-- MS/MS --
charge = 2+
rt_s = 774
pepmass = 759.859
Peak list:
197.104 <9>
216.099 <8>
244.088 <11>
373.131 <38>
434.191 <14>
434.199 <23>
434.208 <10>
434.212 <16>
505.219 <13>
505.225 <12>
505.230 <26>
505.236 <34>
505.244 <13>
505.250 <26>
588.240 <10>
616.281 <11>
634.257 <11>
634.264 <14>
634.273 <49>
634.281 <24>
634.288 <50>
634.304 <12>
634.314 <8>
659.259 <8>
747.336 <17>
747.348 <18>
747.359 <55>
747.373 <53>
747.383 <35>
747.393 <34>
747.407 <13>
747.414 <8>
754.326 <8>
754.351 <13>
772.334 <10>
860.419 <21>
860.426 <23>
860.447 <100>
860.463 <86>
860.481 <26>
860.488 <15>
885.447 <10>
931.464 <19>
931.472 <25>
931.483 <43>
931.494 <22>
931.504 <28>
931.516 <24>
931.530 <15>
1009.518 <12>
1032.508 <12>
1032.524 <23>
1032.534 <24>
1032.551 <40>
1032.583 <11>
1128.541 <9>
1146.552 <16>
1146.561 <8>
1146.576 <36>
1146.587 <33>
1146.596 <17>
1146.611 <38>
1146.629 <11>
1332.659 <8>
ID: DAGENTALLEAGRSD
Match probability: 99%
Modified residues: none
Elemental formula: C60H99N19O27
Calculated mass: 1517.6958 Da
Matched intensity: 32%
Backbone bonds with an ion: 10 of 14
Order not fixed by the main ion series: D1-A2, G12-D15
Interpreted peaks:
a(3): 216.099
b(3): 244.088
b(4): 373.131
y(4): 434.199
y(5): 505.236
b(6): 588.240
y(6)-H2O: 616.281
y(6): 634.281
b(7): 659.259
y(7): 747.359
b(8)-H2O: 754.326
b(8): 772.334
y(8): 860.447
b(9): 885.447
y(9): 931.483
y(10): 1032.534
y(11)-H2O: 1128.541
y(11): 1146.576
y(13): 1332.659

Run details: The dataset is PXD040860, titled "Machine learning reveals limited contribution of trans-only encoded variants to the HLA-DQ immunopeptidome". The biological source of the sample is Homo sapiens. Recorded for this sample: run type: fraction series; strain: IHW09060; material: HLA-homozygous B lymphoblastoid cells; medium: RPMI with 15% fetal bovine serum and sodium pyruvate; extract: HLA-DQ-bound peptides (SPVL3 antibody affinity eluate); fraction: RP-HPLC fraction 18. Keep in mind that nobody digested this sample with a protease before measuring it. Run on TripleTOF 5600.